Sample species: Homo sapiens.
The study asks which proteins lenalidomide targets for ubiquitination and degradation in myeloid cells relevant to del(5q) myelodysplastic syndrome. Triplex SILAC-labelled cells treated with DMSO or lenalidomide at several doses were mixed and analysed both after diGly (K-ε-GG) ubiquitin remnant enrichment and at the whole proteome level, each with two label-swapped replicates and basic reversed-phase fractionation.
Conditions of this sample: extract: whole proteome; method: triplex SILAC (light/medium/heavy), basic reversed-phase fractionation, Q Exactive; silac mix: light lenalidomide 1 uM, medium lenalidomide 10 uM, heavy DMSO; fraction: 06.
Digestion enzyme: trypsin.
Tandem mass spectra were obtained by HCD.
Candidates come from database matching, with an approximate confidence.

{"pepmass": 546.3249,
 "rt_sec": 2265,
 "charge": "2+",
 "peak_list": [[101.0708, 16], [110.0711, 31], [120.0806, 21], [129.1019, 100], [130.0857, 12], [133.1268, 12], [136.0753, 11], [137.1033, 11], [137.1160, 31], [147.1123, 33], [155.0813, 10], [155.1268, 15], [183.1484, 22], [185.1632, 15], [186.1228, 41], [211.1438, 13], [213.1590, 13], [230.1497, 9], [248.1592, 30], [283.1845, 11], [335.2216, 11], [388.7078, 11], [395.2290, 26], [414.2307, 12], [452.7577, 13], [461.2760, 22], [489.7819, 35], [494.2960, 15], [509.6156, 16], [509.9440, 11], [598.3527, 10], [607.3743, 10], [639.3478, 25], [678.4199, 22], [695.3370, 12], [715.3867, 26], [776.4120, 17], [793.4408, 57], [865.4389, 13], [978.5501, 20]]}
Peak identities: 147.11 y1 | 248.16 y2 | 395.23 y3 | 494.30 y4 | 607.37 y5 | 678.42 y6 | 793.44 y7 | 461.28 y8++ | 978.55 y9 | 489.78 y9++ | 414.23 b4 | 598.35 b6 | 129.10 y1-H2O | 130.09 y1-NH3 | 230.15 y2-H2O | 776.41 y7-NH3 | 388.71 y7-NH3++ | 452.76 y8-NH3++ | 185.16 internal IV-CO | 186.12 internal GK | 213.16 internal IV | 120.08 imm. F
First choice: LGKDAIVFTK
Confidence: 0.95
Formula: C51H86N12O14; Calculated mass: 1090.6386 Da; Mass error: -3.1 ppm; Matched intensity: 65%; Precursor neutral mass: 1090.635 Da; Stretches of unproven order: none